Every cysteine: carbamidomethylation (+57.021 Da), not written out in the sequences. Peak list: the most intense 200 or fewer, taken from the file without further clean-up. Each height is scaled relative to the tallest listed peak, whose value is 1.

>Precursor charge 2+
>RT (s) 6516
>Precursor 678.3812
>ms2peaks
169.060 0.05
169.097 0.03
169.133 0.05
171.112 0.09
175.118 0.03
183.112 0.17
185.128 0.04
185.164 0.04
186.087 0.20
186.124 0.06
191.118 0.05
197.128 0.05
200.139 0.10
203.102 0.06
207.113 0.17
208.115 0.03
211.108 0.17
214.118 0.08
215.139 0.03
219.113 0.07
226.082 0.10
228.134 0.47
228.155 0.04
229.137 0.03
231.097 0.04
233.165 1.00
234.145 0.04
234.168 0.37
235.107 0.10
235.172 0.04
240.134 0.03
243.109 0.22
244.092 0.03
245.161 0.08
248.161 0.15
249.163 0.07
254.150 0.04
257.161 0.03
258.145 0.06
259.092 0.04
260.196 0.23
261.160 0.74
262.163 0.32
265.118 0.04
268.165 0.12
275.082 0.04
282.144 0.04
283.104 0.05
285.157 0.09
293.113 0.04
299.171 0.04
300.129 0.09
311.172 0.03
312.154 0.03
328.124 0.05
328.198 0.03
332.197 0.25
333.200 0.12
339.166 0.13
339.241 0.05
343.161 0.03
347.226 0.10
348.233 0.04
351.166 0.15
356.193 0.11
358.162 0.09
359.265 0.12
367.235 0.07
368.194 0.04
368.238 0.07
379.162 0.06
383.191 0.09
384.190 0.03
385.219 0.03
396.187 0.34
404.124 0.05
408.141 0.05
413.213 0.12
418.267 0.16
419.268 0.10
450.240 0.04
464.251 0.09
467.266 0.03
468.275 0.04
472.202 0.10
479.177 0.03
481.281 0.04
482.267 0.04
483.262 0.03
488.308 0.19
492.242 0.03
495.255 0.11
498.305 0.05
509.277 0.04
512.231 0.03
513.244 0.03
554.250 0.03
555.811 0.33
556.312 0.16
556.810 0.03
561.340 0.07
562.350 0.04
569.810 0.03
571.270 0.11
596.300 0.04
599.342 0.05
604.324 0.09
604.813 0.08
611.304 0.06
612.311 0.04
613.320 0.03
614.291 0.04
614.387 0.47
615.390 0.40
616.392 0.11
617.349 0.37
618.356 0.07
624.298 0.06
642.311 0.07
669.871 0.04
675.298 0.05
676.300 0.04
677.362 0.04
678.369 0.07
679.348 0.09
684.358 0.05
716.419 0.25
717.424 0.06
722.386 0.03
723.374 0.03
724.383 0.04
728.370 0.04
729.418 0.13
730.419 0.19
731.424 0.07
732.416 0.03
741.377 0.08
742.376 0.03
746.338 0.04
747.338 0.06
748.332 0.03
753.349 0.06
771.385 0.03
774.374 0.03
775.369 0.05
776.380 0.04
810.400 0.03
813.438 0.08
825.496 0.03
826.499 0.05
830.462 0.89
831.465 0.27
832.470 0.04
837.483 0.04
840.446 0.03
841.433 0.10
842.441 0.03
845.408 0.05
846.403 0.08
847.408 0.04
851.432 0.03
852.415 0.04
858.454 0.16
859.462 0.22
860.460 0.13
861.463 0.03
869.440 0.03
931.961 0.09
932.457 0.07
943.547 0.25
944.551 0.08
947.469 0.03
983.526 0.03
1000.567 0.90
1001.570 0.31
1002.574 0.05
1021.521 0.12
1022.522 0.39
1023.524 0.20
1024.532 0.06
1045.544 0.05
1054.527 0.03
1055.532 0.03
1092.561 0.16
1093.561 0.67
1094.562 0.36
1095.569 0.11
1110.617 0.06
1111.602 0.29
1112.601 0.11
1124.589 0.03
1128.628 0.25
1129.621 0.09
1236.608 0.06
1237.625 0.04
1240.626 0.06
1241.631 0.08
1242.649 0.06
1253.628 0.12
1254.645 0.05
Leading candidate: LNQGINVEEVLK 99%
Modifications: none
Molecular formula: C59H102N16O20
Share of listed intensity explained: 34%
Bonds covered: 9 of 11
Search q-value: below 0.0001
Protein's organism: Aquifex aeolicus
Observed mass: 1354.748 Da
Peaks accounted for: 260.196 y_2, 359.265 y_3, 488.308 y_4, 617.349 y_5, 716.419 y_6, 830.462 y_7, 943.547 y_8, 1000.567 y_9, 1128.628 y_10, 228.134 b_2, 356.193 b_3, 413.213 b_4, 599.342 y_5-H2O, 813.438 y_7-NH3, 1110.617 y_10-H2O, 1111.602 y_10-NH3, 555.811 y_10-H2O²⁺, 211.108 b_2-NH3, 339.166 b_3-NH3, 396.187 b_4-NH3, 722.386 b_7-NH3, 851.432 b_8-NH3, 200.139 a_2, 328.198 a_3, 385.219 a_4, 669.871 precursor-NH3²⁺, 285.157 int GIN, 299.171 int QGI, 300.129 int NQG, 343.161 int NVE, 358.162 int VEE, 472.202 int NVEE, 229.137 b_2 isotope, 556.312 y_10-H2O²⁺ isotope, 556.810 y_10-H2O²⁺ 2nd isotope, 618.356 y_5 isotope, 717.424 y_6 isotope, 831.465 y_7 isotope, 832.470 y_7 2nd isotope, 944.551 y_8 isotope, 1001.570 y_9 isotope, 1002.574 y_9 2nd isotope, 1112.601 y_10-NH3 isotope

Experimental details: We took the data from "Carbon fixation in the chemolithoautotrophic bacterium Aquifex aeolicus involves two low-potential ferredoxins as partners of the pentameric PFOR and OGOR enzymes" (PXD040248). Sample origin: Aquifex aeolicus. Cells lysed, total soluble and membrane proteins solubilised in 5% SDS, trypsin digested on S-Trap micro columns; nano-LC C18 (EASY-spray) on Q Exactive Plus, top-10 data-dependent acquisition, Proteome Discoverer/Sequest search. Recorded for this sample: strain: VF5; material: cells; medium: SME mineral medium with thiosulfate under H2/CO2; time: late exponential phase; extract: total protein extract (5% SDS), S-Trap digestion. Protease used: trypsin. Fragmentation method: HCD.